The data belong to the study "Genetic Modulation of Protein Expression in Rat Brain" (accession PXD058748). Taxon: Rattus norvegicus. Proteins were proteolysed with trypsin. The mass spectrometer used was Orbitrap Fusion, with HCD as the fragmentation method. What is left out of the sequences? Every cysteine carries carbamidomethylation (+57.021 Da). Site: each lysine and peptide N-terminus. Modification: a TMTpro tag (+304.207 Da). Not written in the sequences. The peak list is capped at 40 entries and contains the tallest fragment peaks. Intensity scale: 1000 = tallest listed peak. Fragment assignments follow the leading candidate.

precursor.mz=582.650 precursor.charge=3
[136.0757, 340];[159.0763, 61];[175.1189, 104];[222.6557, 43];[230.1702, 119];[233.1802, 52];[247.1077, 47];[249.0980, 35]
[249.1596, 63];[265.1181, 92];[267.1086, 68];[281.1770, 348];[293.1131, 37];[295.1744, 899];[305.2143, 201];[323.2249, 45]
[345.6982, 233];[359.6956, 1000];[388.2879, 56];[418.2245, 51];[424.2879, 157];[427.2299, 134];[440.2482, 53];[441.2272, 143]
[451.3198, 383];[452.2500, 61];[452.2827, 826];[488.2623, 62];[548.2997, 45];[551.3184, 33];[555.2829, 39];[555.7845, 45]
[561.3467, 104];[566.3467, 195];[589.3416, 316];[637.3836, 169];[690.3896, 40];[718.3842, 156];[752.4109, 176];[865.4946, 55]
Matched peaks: 451.3198: y1+ +K, 566.3467: y2+ +D, 637.3836: y3+ +A, 752.4109: y4+ +D, 865.4946: y5+ +L, 452.2827: b1+ +F, 589.3416: b2+ +H, 295.1744: b2++, 718.3842: b3+ +E, 359.6956: b3++, 441.2272: b4++ +Y, 555.2829: b6++ +LD, 424.2879: a1+, 561.3467: a2+, 690.3896: a3+, 249.0980: int. HE-H2O, 265.1181: int. EY-CO, 267.1086: int. HE, 293.1131: int. EY, 136.0757: immonium Y, 305.2143: cleaved tag, 555.7845: b6++ iso1
First choice: FHEYLDADK (prob. 99%)
Chemical formula: C68[13C]14H122N14[15N]4O23 | Theoretical neutral mass: 1744.9281 Da | Bonds covered: 8 of 8 | Taxon: Rattus norvegicus | Stretches of unproven order: none